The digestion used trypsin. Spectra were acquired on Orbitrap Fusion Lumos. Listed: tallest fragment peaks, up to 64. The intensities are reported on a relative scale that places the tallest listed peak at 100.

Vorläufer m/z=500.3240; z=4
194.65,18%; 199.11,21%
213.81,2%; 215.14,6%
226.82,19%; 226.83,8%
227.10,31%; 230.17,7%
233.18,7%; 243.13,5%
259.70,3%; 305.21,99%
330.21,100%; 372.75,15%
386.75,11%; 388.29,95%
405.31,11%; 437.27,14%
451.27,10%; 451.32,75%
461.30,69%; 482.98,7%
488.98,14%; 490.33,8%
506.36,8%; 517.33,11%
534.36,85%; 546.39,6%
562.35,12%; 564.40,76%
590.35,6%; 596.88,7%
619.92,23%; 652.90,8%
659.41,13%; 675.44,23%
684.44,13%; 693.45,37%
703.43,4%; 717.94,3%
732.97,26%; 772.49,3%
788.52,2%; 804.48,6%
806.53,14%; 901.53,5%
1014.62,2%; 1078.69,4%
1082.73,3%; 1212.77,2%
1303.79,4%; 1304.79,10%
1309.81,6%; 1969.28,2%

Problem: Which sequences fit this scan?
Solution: TK(tmtpro)PEK(tmtpro)LELK(tmtpro)
Confidence in the match: 99%

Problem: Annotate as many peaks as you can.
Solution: [(305.21, "whole tag"), (451.32, "y1"), (488.98, "y7^3+"), (506.36, "a2"), (517.33, "b2-NH3"), (534.36, "b2"), (546.39, "y2-H2O"), (564.40, "y2"), (596.88, "b5^2+"), (619.92, "y5^2+"), (659.41, "int(K(tmtpro)PE)"), (675.44, "y3-H2O"), (684.44, "y6^2+"), (693.45, "y3"), (717.94, "b7^2+"), (732.97, "y7^2+"), (772.49, "int(PEK(tmtpro)L)"), (788.52, "y4-H2O"), (804.48, "int(EK(tmtpro)LE)"), (806.53, "y4"), (901.53, "int(PEK(tmtpro)LE)"), (1014.62, "int(PEK(tmtpro)LEL)")]

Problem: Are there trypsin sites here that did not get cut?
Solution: It contains 1, located after K5.